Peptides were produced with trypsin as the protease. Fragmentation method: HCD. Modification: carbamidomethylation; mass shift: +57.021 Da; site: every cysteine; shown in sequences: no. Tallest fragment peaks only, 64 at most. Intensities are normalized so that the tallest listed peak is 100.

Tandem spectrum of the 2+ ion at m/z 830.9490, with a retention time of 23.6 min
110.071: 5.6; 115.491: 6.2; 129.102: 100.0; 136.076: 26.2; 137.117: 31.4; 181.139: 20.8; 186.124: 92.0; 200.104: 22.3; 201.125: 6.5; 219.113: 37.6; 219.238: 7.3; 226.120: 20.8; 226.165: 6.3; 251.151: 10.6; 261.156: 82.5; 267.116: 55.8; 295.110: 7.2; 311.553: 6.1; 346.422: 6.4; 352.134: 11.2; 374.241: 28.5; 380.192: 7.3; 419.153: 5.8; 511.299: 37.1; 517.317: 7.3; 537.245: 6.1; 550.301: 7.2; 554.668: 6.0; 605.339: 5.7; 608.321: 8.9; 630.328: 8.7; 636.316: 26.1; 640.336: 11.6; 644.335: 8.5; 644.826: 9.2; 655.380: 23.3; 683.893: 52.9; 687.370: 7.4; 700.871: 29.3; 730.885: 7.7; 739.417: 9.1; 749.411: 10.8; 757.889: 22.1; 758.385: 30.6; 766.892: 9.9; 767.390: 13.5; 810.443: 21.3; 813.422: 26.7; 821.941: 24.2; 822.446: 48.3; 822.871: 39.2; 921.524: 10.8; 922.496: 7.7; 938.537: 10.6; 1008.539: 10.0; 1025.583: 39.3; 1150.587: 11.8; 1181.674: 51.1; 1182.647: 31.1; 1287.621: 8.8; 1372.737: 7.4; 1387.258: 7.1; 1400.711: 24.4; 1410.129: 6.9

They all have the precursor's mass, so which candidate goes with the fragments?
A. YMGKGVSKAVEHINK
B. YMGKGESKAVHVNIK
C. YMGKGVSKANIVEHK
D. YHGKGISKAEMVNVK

A

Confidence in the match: confident, 99%
Fragment ions: [(261.156, "y2 +NK"), (374.241, "y3 +I"), (511.299, "y4 +H"), (640.336, "y5 +E"), (739.417, "y6 +V"), (810.443, "y7 +A"), (938.537, "y8 +K"), (1025.583, "y9 +S"), (1181.674, "y11 +GV"), (655.380, "y12++ +K"), (683.893, "y13++ +G"), (749.411, "y14++ +M"), (295.110, "b2 +YM"), (352.134, "b3 +G"), (537.245, "b5 +KG"), (636.316, "b6 +V"), (922.496, "b9 +SKA"), (1150.587, "b11 +VE"), (644.335, "b12++ +H"), (1400.711, "b13 +I"), (700.871, "b13++"), (757.889, "b14++ +N"), (129.102, "y1-H2O"), (921.524, "y8-NH3"), (1008.539, "y9-NH3"), (267.116, "a2"), (608.321, "a6"), (1372.737, "a13"), (821.941, "precursor-H2O++"), (822.446, "precursor-NH3++"), (186.124, "int(GK)"), (251.151, "int(HI)"), (380.192, "int(EHI)"), (110.071, "imm. H"), (136.076, "imm. Y"), (758.385, "b14++ iso1")]